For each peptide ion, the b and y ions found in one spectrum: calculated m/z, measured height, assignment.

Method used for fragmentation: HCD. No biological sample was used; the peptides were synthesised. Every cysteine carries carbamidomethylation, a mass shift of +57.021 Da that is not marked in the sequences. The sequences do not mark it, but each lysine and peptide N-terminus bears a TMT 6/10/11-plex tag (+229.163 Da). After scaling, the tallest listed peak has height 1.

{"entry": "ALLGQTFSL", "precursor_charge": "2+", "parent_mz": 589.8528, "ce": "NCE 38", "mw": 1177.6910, "mz_values": [132.102,219.134,301.207,414.291,527.375,584.397,712.456,813.503,960.572], "intensity_values": [0.57,0.49,0.20,0.51,1.00,0.63,0.92,0.68,0.11], "annotation": ["y1","y2","b1","b2","b3","b4","b5","b6","b7"]}

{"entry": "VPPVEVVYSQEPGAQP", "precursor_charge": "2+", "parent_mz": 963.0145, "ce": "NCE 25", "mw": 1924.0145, "mz_values": [116.071,244.129,329.239,372.188,469.241,598.283,622.413,751.455,850.524,949.592,1112.655,1199.687,1327.746,1456.788,1681.900], "intensity_values": [0.02,0.07,0.16,0.03,0.72,0.04,0.03,0.05,0.09,0.26,0.23,0.09,0.12,1.00,0.10], "annotation": ["y1","y2","b1","y4","y5","y6","b4","b5","b6","b7","b8","b9","b10","b11","b14"]}

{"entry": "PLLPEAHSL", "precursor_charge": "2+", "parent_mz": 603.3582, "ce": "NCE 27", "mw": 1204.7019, "mz_values": [110.071,219.134,356.193,427.230,440.307,494.295,537.811,553.391,653.325,766.409,779.486,850.524,987.582], "intensity_values": [0.40,0.05,0.23,0.17,0.04,0.94,1.00,0.29,0.11,0.01,0.29,0.57,0.02], "annotation": ["immonium H","y2","y3","y4","b2","b7^2+","b8^2+","b3","y6","y7","b5","b6","b7"]}

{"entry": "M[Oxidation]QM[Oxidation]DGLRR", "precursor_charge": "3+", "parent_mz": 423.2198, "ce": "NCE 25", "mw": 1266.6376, "mz_values": [175.119,251.166,505.264,547.270,767.327], "intensity_values": [0.06,1.00,0.03,0.03,0.10], "annotation": ["y1","y4^2+","b2","b7^2+","b4"]}

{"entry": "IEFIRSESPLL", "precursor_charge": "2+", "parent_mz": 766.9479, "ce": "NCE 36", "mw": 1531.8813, "mz_values": [245.186,342.239,343.254,444.779,472.297,552.816,596.332,619.365,644.859,701.401,732.449,801.446,1061.599,1190.642,1191.657], "intensity_values": [0.19,0.53,1.00,0.28,0.52,0.82,0.33,0.37,0.25,0.96,0.30,0.28,0.38,0.67,0.38], "annotation": ["y2","y3","b1","b5^2+","b2","b7^2+","b8^2+","b3","b9^2+","b10^2+","b4","y7","y9","y10","b8"]}

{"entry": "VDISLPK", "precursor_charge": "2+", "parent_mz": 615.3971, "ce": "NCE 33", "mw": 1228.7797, "mz_values": [329.239,376.276,444.266,473.328,557.350,586.413,644.382,673.445,757.466,786.529,901.556], "intensity_values": [0.29,0.07,0.74,1.00,0.21,0.14,0.30,0.27,0.35,0.28,0.21], "annotation": ["b1","y1","b2","y2","b3","y3","b4","y4","b5","y5","y6"]}

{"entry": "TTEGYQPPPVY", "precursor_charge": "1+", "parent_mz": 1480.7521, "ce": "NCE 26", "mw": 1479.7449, "mz_values": [378.202,475.255,561.308,572.308,618.330,781.393,909.452,1006.504,1103.557,1299.678], "intensity_values": [0.02,0.08,0.03,0.34,0.02,0.11,1.00,0.13,0.01,0.06], "annotation": ["y3","y4","b3","y5","b4","b5","b6","b7","b8","b10"]}

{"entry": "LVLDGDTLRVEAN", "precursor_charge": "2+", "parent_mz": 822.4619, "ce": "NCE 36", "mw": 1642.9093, "mz_values": [133.061,204.098,333.140,343.254,432.209,442.323,555.407,588.310,606.861,656.395,670.434,701.394,720.917,727.455,756.435,802.442,842.482,917.469,943.530,974.490,1056.614,1089.517,1202.601,1301.670], "intensity_values": [0.08,0.06,0.01,1.00,0.01,0.63,0.21,0.04,0.23,0.04,0.66,0.04,0.33,0.04,0.13,0.40,0.39,0.01,0.14,0.37,0.04,0.08,0.10,0.10], "annotation": ["y1","y2","y3","b1","y4","b2","b3","y5","b9^2+","b10^2+","b4","y6","b11^2+","b5","b12^2+","y7","b6","y8","b7","y9","b8","y10","y11","y12"]}